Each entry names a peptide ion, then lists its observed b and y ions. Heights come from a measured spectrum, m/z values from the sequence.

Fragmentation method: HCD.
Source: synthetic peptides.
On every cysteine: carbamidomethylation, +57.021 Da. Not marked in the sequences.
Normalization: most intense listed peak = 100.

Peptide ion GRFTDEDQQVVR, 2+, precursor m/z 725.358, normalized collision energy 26
175.119:26 y1
214.130:11 b2
274.187:4 y2
539.233:5 b9^2+
577.273:75 b5
588.768:8 b10^2+
629.373:100 y5
706.315:12 b6
744.400:14 y6
821.342:97 b7
873.442:77 y7
988.469:11 y8
1077.460:12 b9
1089.517:12 y9
1176.528:12 b10
1236.585:13 y10
1275.596:19 b11

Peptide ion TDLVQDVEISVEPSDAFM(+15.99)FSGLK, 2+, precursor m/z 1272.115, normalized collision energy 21
317.218:5 y3
330.166:5 b3
404.250:7 y4
429.234:5 b4
551.319:5 y5
557.293:7 b5
672.320:12 b6
698.354:5 y6
771.388:29 b7
845.423:5 y7
900.431:39 b8
916.460:5 y8
1013.515:68 b9
1058.001:7 y19^2+
1100.547:17 b10
1199.615:7 b11
1215.571:100 y11
1328.658:34 b12
1344.614:68 y12
1443.682:17 y13
1530.714:66 y14
1643.799:17 y15
1772.841:15 y16
1986.937:2 y18

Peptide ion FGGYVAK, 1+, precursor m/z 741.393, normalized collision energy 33
147.113:26 y1
205.097:18 b2
218.150:69 y2
262.119:77 b3
317.218:64 y3
425.182:100 b4
480.282:14 y4
524.250:29 b5
537.303:16 y5
594.325:13 y6
595.287:10 b6

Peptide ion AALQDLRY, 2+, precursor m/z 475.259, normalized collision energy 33
143.081:24 b2
182.081:20 y1
256.166:5 b3
338.182:8 y2
347.680:4 y5^2+
404.222:7 y6^2+
451.266:78 y3
566.293:75 y4
694.352:100 y5
807.436:56 y6
878.473:12 y7